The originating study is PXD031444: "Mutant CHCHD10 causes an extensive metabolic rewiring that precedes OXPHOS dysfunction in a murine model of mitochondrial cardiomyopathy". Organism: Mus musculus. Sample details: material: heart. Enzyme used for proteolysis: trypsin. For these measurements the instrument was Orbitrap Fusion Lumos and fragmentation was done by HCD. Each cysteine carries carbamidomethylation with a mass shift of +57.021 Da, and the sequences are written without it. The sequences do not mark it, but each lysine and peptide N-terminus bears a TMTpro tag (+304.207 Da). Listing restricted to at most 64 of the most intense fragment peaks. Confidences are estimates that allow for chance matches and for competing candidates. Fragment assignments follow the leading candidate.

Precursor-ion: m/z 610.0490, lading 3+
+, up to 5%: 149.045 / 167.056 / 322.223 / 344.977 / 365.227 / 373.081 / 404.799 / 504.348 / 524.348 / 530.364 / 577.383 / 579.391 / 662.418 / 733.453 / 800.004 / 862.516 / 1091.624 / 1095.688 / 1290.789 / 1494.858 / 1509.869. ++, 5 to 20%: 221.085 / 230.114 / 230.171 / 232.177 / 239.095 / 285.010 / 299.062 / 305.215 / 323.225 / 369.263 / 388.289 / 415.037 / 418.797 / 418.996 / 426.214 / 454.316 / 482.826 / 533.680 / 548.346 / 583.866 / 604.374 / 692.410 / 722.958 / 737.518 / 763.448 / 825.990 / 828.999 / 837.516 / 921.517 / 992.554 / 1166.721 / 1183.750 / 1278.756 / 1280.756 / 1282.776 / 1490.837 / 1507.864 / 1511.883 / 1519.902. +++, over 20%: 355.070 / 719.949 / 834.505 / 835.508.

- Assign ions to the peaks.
  y2 +PN = 230.114 | y3 +K = 662.418 | y4 +A = 733.453 | y6 +GM = 921.517 | y7 +A = 992.554 | y8 +V = 1091.624 | b1 +K = 737.518 | b1²⁺ = 369.263 | b2²⁺ +V = 418.797 | b3²⁺ +A = 454.316 | b4²⁺ +G = 482.826 | b5 +M = 1095.688 | b5²⁺ = 548.346 | b6 +A = 1166.721 | b6²⁺ = 583.866 | precursor-NH3³⁺ = 604.374 | tag ion = 305.215

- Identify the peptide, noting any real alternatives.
  KVAGMAKPN (prob. 0.99)

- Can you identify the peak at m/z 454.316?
  It is b3²⁺ at m/z 454.316: the first 3 residues (KVA), charge 2+.